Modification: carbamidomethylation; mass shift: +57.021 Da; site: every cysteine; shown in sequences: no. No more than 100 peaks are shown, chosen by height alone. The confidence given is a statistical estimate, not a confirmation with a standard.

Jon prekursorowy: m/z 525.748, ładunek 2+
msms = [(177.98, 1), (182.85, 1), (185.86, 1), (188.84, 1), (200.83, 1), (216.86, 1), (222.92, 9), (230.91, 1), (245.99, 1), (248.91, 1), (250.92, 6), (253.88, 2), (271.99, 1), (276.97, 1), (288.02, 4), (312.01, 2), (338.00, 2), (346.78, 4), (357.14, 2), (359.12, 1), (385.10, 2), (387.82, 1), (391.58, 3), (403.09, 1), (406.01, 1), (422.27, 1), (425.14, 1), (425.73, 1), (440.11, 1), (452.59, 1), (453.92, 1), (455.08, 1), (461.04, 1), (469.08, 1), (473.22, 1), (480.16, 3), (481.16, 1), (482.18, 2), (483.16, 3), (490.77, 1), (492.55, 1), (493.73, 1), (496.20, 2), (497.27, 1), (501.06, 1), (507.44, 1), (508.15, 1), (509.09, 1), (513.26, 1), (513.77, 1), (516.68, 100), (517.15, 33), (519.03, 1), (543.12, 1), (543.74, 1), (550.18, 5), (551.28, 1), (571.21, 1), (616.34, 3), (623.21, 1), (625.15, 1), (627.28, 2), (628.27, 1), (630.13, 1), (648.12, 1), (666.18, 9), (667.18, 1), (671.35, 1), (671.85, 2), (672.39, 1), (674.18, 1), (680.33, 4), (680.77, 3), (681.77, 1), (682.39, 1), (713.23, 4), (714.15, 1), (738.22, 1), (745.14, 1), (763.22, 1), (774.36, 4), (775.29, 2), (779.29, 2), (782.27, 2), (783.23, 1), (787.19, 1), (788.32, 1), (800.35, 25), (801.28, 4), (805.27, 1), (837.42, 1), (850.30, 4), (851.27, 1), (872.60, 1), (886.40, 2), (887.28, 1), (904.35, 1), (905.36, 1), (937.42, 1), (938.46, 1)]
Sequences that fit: {"SYSYFDIR": "98%"}
Mods: none; Chemical formula: C49H67N11O15; Theoretical neutral mass: 1049.4818 Da; Intensity explained: 55%; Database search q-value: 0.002; Observed mass: 1049.481 Da; Order not shown by the fragments: F5-D6, I7-R8
Assigned peaks: {"222.92": "a2", "250.92": "b2", "288.02": "y2", "338.00": "b3", "391.58": "y6-H2O^2", "482.18": "y7^2", "483.16": "b4-H2O", "516.68": "precursor-H2O^2", "550.18": "y4", "551.28": "y4 isotope", "713.23": "y5", "714.15": "y5 isotope", "800.35": "y6", "801.28": "y6 isotope"}

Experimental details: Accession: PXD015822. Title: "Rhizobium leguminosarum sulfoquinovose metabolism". The sample was prepared from Rhizobium cf. leguminosarum. Recorded for this sample: material: whole cell lysate; treatment: sulfoquinovose. Digestion protease: trypsin. MS2 spectra: CID, acquired on LTQ Orbitrap Elite. Fragment tolerance: 0.5 m/z.